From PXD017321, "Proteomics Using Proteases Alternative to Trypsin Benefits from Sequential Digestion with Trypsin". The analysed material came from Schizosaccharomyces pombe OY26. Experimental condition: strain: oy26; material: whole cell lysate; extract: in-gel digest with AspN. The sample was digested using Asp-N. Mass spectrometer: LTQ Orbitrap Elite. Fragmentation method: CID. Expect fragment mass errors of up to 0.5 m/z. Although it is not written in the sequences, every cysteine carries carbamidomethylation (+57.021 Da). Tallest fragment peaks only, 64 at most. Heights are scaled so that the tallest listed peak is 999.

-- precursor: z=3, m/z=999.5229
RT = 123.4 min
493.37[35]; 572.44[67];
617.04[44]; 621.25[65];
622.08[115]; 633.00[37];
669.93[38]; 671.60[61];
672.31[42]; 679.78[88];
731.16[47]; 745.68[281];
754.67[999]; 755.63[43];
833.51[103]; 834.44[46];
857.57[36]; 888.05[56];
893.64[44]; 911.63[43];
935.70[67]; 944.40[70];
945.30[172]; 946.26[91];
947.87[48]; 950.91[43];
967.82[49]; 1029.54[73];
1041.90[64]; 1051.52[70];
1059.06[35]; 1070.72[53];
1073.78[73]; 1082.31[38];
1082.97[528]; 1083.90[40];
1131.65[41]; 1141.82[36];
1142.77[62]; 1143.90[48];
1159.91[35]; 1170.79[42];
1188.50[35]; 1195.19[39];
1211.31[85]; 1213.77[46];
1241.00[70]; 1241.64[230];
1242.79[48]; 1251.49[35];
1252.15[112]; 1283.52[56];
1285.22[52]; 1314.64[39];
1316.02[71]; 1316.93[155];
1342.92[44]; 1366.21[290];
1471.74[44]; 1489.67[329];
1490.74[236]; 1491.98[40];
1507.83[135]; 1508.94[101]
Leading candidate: [+42.0106]-DCNLLGKFELSGIPPAPRGVPQIEVTF - long shot, 30% or something else - likely, 70%
Precursor neutral mass: 2995.547 Da
Explained peaks:
622.08 → y11++
679.78 → b12-H2O++
745.68 → b13++ or y14-H2O++
754.67 → y14++ or b21+++
833.51 → y7
834.44 → y7 isotope
1082.97 → b20++
1141.82 → y21++
1195.19 → b22++
1252.15 → b23++
1283.52 → y24++
1366.21 → b25++
1471.74 → b13-H2O
1489.67 → b13
1490.74 → b13 isotope
1507.83 → y14
1508.94 → y14 isotope